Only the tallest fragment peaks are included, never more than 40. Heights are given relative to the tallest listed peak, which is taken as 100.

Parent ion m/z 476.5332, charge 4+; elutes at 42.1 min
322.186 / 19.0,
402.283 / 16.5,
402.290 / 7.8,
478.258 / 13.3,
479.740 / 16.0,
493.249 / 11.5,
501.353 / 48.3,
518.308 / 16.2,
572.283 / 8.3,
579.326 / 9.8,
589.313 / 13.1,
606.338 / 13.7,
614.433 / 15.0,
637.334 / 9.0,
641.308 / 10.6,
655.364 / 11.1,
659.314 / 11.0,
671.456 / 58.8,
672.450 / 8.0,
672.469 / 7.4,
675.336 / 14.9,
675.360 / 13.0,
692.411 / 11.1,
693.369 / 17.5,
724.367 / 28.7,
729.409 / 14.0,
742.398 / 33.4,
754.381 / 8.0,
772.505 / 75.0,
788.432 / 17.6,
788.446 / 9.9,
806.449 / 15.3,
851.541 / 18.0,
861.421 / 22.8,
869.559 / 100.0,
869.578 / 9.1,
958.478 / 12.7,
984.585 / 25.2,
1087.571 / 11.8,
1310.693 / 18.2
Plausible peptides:
1. NIQHISIIDPTGIVVKR: very likely, 90%
2. NIQHLSIIDPTGIVVKR: long shot, 5%
Formula: C85H147N25O24; Calculated mass: 1902.1051 Da; Error: -0.7 ppm; Bond coverage: 11 of 16; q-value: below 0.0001; Stretches of unproven order: N1-H4, V15-R17
What each peak is under the best match: 402.283 -> y3 | 493.249 -> b4 | 501.353 -> y4 | 589.313 -> b5-NH3 | 606.338 -> b5 | 614.433 -> y5 | 671.456 -> y6 | 675.360 -> b6-H2O | 693.369 -> b6 | 772.505 -> y7 | 788.446 -> b7-H2O | 806.449 -> b7 | 851.541 -> y8-H2O | 869.559 -> y8 | 984.585 -> y9

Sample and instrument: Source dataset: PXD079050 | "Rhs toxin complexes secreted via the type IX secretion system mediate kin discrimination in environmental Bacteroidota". The analysed material came from Chryseobacterium nematophagum. Sample conditions: material: culture supernatant (secreted proteins); genotype: wild type; time: overnight culture; extract: TCA precipitation. The digestion used trypsin. Spectra were acquired on timsTOF HT.